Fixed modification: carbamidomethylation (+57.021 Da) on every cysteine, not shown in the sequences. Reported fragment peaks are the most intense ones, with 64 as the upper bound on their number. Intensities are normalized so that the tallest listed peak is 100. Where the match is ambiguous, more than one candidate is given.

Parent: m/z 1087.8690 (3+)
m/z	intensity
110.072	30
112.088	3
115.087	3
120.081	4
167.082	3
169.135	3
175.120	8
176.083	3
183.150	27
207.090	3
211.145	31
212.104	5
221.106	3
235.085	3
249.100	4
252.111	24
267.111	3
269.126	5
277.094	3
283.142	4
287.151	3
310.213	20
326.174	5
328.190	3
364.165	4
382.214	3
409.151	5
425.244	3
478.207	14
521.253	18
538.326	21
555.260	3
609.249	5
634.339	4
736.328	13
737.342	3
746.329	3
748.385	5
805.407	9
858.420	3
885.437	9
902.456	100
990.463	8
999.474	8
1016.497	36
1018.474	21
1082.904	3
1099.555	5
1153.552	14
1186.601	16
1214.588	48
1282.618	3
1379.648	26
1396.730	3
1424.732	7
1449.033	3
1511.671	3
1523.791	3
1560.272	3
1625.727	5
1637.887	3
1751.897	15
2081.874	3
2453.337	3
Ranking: {"DSTEFRPNAPVPLVIDMPEHNPGNLGGTMR": "99%"}
Elemental formula: C140H221N41O45S2
Theoretical neutral mass: 3260.5707 Da
Precursor error: +4.4 ppm
Share of listed intensity explained: 85%
Neutral mass: 3260.585 Da
Stretches of unproven order: D1-R6, P7-A9, P10-V11, P12-L13, G26-M29
Peak labels:
110.072	30	immonium H
112.088	3	immonium R-NH3
115.087	3	unknown
120.081	4	immonium F
167.082	3	unknown
169.135	3	unknown
175.120	8	y1
176.083	3	unknown
183.150	27	internal-PL-CO
207.090	3	unknown
211.145	31	internal-PL
212.104	5	internal-PN
221.106	3	unknown
235.085	3	unknown
249.100	4	internal-EH-H2O
252.111	24	internal-HN
267.111	3	internal-EH
269.126	5	internal-NPG
277.094	3	unknown
283.142	4	internal-PNA
287.151	3	unknown
310.213	20	internal-VPL
326.174	5	unknown
328.190	3	internal-VID
364.165	4	internal-PEH
382.214	3	internal-NAPV
409.151	5	unknown
425.244	3	unknown
478.207	14	internal-PEHN
521.253	18	y5
538.326	21	internal-PLVID
555.260	3	unknown
609.249	5	unknown
634.339	4	y6
736.328	13	b6
737.342	3	unknown
746.329	3	unknown
748.385	5	y7
805.407	9	y8
858.420	3	unknown
885.437	9	y9-NH3
902.456	100	y9
990.463	8	a9
999.474	8	y10-NH3
1016.497	36	y10
1018.474	21	b9
1082.904	3	unknown
1099.555	5	unknown
1153.552	14	y11
1186.601	16	unknown
1214.588	48	b11
1282.618	3	y12
1379.648	26	y13
1396.730	3	a13
1424.732	7	b13
1449.033	3	unknown
1511.671	3	unknown
1523.791	3	b14
1560.272	3	unknown
1625.727	5	y15
1637.887	3	unknown
1751.897	15	b16
2081.874	3	unknown
2453.337	3	unknown

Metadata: The biological material was derived from Homo sapiens. The peptide ions were fragmented by HCD.